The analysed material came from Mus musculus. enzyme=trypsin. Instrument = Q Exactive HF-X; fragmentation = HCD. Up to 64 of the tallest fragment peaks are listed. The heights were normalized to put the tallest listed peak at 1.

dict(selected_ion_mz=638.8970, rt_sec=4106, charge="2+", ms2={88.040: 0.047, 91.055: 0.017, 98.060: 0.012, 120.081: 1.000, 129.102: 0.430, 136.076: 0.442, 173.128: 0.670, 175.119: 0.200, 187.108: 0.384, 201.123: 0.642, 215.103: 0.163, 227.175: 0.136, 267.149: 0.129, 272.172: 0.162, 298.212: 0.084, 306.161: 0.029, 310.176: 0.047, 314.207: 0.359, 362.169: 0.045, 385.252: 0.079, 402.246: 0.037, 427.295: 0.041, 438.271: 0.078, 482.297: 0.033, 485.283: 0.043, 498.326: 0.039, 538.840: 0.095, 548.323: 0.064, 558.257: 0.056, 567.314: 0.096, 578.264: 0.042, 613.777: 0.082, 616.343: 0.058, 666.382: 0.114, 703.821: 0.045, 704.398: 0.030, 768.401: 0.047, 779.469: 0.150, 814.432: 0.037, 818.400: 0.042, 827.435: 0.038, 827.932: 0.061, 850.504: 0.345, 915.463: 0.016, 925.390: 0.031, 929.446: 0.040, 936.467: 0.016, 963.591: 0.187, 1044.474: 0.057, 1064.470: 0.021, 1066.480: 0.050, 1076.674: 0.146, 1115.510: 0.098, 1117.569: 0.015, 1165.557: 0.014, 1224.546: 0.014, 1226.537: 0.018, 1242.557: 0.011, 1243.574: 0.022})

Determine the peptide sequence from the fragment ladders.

The uncharged mass of the precursor at m/z 638.8970 (2+) is 1275.779 Da.

Series: y; read from: C-terminus; start: water plus a proton (19.018):
y2 310.176: +291.158 = a gap consistent with K + Y
y3 438.271: +128.095 = K
y4 567.314: +129.043 = E
y5 666.382: +99.068 = V
y6 779.469: +113.087 = L/I
y7 850.504: +71.035 = A
y8 963.591: +113.087 = L/I
y9 1076.674: +113.083 = L/I
How far from the last y ion to MH+? 200.11 = a gap consistent with L/I + S, or T + V

b ladder from the N-terminus, baseline proton = 1.007:
b2 201.123: +200.116 = a gap consistent with L/I + S, or T + V
b3 314.207: +113.084 = L/I
b4 427.295: +113.088 = L/I
b5 498.326: +71.031 = A

Partial sequence: [200.116 Da]LLALVEK[291.158 Da]. Mass does not tell L from I, so L stands for either.

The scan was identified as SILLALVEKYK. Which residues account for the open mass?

200.116 = SI (calculated 200.116)
291.158 = YK (calculated 291.158)
Its calculated mass is 1275.780 Da, and the precursor gives 1275.779.

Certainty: 99%
Assigned peaks:
y(1)-H2O: 129.102
imm(Y): 136.076
a(2): 173.128
b(2): 201.123
int(IL): 227.175
int(LLA): 298.212
y(2): 310.176
b(3): 314.207
b(4): 427.295
y(3): 438.271
y(8)^2: 482.297
b(5): 498.326
y(9)^2: 538.840
y(4): 567.314
y(5): 666.382
y(6): 779.469
y(7): 850.504
y(8): 963.591
y(9): 1076.674
Apparently also in the isolation window: DVFFYQADDEHYIPR (3+, m/z 638.96): y(1) 175.119, b(2) 215.103, y(2) 272.172, b(3) 362.169, y(4) 548.323, y(7) 929.446, y(8) 1044.474, y(9) 1115.510, y(10) 1243.574